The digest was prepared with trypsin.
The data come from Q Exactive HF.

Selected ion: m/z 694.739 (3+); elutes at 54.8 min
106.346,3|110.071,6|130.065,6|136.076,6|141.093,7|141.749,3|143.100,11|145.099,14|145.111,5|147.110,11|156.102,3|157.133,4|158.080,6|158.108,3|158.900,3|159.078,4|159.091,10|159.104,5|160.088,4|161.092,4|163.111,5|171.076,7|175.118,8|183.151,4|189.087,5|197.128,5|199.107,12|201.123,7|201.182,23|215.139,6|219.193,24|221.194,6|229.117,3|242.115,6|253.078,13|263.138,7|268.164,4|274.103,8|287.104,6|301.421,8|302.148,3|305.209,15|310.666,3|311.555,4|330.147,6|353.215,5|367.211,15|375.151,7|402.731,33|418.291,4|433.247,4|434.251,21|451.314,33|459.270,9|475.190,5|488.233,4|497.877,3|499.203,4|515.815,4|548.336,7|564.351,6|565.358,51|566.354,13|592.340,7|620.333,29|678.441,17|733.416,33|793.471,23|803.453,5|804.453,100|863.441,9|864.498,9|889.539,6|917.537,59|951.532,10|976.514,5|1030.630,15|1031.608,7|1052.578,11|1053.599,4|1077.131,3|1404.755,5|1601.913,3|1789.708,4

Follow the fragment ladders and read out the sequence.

A precursor at m/z 694.739 with charge 3+ means a neutral mass of 2081.195 Da.

y-ion series, C-terminus onward, starting at 19.018 (water plus a proton):
y1 451.314: +432.296 = K(+304.21)
y2 565.358: +114.044 = N
y3 678.441: +113.083 = L/I
y4 793.471: +115.030 = D
y5 864.498: +71.027 = A
y6 951.532: +87.034 = S
y7 1052.578: +101.046 = T
From the end of the y ladder to the whole peptide (MH+): 1029.62 = an unresolved gap

Stepping through the b ions from the N-terminus, beginning from a proton (1.007):
b1 434.251: +433.244 = E with the terminal +304.21
b2 620.333: +186.082 = W
b3 733.416: +113.083 = L/I
b4 804.453: +71.037 = A
b5 917.537: +113.084 = L/I
b6 1030.630: +113.093 = L/I
b 1404.755: +374.125 = an unresolved gap
From the final b ion to the whole peptide (MH+ minus water): 659.44 = an unresolved gap

Sequence matched: (+304.21)-EWIAIITSADINK(+304.21) (theoretical mass 2081.198 Da). Note that the steps do not separate L from I.

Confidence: confident
Peak assignments: b4 804.453, b5 917.537, y2 565.358, b3 733.416, y1 451.314, b2 620.333, y4 793.471, b1 434.251, y3 678.441, b6 1030.630, cleaved tag 305.209, y7 1052.578, y6 951.532, immonium W 159.091, y5 864.498, internal SAD 274.103, internal TSAD 375.151, internal TS-18 171.076, y2-17 548.336, internal DI-28 201.123, a2 592.340, internal IT 215.139, a5 889.539, internal IT-18 197.128, b10 1404.755, internal TS 189.087, internal TS-28 161.092, internal DI 229.117